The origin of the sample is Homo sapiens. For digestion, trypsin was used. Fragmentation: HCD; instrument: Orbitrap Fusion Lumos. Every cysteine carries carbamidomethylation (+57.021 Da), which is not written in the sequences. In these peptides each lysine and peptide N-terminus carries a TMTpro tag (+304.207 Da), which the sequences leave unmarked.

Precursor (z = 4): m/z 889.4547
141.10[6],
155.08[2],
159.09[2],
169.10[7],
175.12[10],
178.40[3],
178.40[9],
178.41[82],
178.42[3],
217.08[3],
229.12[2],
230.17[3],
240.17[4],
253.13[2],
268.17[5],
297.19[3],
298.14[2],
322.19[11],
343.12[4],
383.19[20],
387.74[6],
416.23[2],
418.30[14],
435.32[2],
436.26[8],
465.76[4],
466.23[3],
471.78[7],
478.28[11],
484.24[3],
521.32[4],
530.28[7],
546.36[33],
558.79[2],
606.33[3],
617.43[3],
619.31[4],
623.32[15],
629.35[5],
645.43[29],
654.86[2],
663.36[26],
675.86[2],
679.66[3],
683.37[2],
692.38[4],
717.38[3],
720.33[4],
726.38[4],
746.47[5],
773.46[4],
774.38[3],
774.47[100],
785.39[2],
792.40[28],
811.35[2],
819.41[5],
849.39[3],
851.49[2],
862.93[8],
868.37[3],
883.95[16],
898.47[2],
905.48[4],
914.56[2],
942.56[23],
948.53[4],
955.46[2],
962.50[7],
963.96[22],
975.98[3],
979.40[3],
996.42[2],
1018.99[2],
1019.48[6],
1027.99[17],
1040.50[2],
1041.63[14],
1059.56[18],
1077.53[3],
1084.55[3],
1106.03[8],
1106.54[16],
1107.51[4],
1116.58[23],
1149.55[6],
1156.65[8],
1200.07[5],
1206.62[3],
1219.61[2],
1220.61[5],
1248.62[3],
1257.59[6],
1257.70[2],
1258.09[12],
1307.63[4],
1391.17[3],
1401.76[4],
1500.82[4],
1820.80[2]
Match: LQGGHFDLADRM[+15.9949]FHSVREAWYSASK + a sodium ion in place of a proton (+21.982 Da) (site open)
Assignment confidence: toss-up, 40%
Fragment ions:
| m/z | ion |
|---|---|
| 546.36 | b2+ |
| 1116.58 | y7+ |
| 1059.56 | b7+ |
| 1027.99 | b15++ |
| 623.32 | y8++ |
| 418.30 | b1+ |
| 530.28 | b7++ |
| 1019.48 | b15-NH3++ |
| 521.32 | y2-NH3+ |
| 692.38 | y9-H2O++ |
| 1500.82 | y10+ |
| 1401.76 | y9+ |
| 1077.53 | b16++ |
| 1248.62 | y18++ |
| 975.98 | b14-NH3++ |
| 558.79 | y7++ |
| 159.09 | immonium W |
| 1018.99 | b15-H2O++ |